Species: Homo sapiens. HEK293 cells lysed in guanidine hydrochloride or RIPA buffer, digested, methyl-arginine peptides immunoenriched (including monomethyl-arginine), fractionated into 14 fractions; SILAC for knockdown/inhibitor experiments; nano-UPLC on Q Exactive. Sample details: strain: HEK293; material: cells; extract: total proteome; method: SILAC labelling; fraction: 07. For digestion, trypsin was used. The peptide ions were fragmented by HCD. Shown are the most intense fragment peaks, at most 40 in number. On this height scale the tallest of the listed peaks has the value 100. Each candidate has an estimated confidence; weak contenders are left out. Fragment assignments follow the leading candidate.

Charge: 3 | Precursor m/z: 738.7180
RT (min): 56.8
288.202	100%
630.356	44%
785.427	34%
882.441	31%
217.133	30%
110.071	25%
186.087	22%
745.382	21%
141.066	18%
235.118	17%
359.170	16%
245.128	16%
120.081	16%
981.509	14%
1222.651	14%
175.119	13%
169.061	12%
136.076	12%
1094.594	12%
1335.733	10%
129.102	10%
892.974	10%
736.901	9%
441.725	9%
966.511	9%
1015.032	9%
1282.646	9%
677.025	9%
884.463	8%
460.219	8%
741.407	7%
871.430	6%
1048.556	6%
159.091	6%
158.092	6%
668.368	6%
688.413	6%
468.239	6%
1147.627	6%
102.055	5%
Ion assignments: 175.119 = y1 +R; 288.202 = y2 +L; 630.356 = y6; 745.382 = y7 +D; 882.441 = y8 +H; 441.725 = y8++; 981.509 = y9 +V; 1094.594 = y10 +L; 1222.651 = y11 +Q; 1335.733 = y12 +L; 668.368 = y12++; 736.901 = y13++ +H; 785.427 = y14++ +P; 892.974 = y16++ +NT; 966.511 = y17++ +F; 1015.032 = y18++ +P; 677.025 = y18+++; 186.087 = b2 +AN; 884.463 = y16-NH3++; 169.061 = b2-NH3; 158.092 = a2; 217.133 = internal PF-CO; 235.118 = internal PH; 245.128 = internal PF; 359.170 = internal NPF; 460.219 = internal PFNT; 688.413 = internal PHLQLV; 110.071 = imm. H; 120.081 = imm. F
Top candidate: ANPFNTPHLQLVHDGLGDLR, 0.99
Elemental formula: C98H152N30O29
Calculated monoisotopic mass: 2213.1341 Da
Precursor mass error: -0.9 ppm
Bonds covered: 14 of 19
Measured neutral mass: 2213.132 Da
Stretches of unproven order: A1-N2, N5-T6, G15-D18